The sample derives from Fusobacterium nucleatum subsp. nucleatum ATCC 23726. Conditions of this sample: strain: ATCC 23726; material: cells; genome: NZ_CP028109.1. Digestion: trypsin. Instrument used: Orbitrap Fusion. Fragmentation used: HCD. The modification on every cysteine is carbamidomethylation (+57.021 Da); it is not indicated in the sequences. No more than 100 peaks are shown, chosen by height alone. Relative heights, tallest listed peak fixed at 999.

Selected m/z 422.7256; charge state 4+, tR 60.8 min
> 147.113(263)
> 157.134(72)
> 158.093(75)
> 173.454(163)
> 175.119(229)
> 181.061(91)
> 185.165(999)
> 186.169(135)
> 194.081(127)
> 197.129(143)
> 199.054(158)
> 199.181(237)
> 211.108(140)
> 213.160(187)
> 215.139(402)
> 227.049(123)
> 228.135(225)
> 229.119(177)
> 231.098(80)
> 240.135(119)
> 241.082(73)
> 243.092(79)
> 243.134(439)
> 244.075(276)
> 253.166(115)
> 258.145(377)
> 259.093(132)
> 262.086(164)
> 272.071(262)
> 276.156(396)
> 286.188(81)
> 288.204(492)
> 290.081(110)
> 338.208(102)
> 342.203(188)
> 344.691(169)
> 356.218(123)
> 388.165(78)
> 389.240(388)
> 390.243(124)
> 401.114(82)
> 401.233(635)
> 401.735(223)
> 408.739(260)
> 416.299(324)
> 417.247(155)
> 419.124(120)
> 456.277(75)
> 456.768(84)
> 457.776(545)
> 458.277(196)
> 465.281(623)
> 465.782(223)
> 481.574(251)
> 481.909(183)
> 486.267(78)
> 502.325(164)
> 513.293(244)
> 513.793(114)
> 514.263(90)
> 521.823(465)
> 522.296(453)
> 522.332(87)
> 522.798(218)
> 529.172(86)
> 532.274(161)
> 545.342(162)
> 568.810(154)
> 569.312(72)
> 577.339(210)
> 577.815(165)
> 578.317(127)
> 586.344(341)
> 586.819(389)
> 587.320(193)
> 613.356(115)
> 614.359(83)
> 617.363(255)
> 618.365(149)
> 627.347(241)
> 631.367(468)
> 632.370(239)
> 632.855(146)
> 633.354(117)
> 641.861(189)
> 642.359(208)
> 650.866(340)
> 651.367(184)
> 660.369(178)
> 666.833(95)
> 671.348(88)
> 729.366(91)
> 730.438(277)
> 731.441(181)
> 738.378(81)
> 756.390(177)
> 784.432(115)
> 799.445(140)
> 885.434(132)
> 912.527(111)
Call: VQCEEILRDEIRK
Probability: 99%
Modified residues: only the fixed ones
Calculated monoisotopic mass: 1686.8723 Da
Error: +0.6 ppm
Explained intensity: 26%
Bond coverage: 10 of 12
Organism: Fusobacterium nucleatum
Ions assigned:
465.281,y7²⁺
521.823,y8²⁺
586.344,y9²⁺
650.866,y10²⁺
416.299,y3
147.113,y1
408.739,y6²⁺
228.135,b2
465.782,y7²⁺ M+1
577.339,y9-H2O²⁺
642.359,y5-H2O
641.861,y10-H2O²⁺
651.367,y10²⁺ M+1
660.369,y5
545.342,y4
211.108,b2-NH3
799.445,y6-NH3
356.218,internal EIL
419.124,internal CEE
912.527,y7-NH3
338.208,internal EIL-H2O
514.263,internal LRDE
456.768,y7-NH3²⁺
401.114,internal CEE-H2O
286.188,y2-NH3
388.165,b3
456.277,y7-H2O²⁺